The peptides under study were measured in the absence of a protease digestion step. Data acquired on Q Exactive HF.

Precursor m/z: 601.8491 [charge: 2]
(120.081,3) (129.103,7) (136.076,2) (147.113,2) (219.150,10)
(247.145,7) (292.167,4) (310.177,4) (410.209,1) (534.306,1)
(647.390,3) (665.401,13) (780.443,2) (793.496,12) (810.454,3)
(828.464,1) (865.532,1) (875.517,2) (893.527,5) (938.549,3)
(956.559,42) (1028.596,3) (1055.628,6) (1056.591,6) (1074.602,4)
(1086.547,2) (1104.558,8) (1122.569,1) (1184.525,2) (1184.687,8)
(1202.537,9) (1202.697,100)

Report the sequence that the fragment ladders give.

Precursor m/z 601.8491 at 2+ works out to 1201.684 Da neutral mass.

y series, C-terminal residue first, counted from water plus a proton (19.018):
y1 147.113: +128.095 = K
y2 310.177: +163.064 = Y
y(n) 665.401: +355.224 = an unassigned stretch
y(n) 793.496: +128.095 = K
y(n) 956.559: +163.063 = Y
y(n) 1055.628: +99.069 = V
Between the last y ion and the whole peptide (MH+): 147.06 = F

b ions read from the N-terminal end; the starting point is a proton (1.007):
b2 247.145: +246.138 = a gap that may be F + V (this step gives no order)
b3 410.209: +163.064 = Y
b(n) 780.443: +370.234 = an unassigned stretch
b(n) 893.527: +113.084 = L/I
b(n) 1056.591: +163.064 = Y
Step from the last b ion to MH+ less water: 128.09 = K

b 780.443 plus y 665.401 differs from the neutral mass plus two protons by 242.15 = a gap that may be E + L/I, or K + N (this step gives no order)

Together the steps give FVYK{242.15}LYK, with each open stretch written as its mass. Each L may be isoleucine.

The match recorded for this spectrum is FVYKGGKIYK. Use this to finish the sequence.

GGK accounts for the 242.15 gap (calc. 242.138).
Total: 1201.686 Da calculated, 1201.684 Da from the precursor.

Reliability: 99%
Annotation:
120.081 F immonium
129.103 y1-H2O
136.076 Y immonium
147.113 y1
219.150 a2
247.145 b2
292.167 y2-H2O
310.177 y2
410.209 b3
665.401 y6
780.443 b7
793.496 y7
865.532 a8
875.517 b8-H2O
893.527 b8
956.559 y8
1028.596 a9
1055.628 y9
1056.591 b9
1202.697 precursor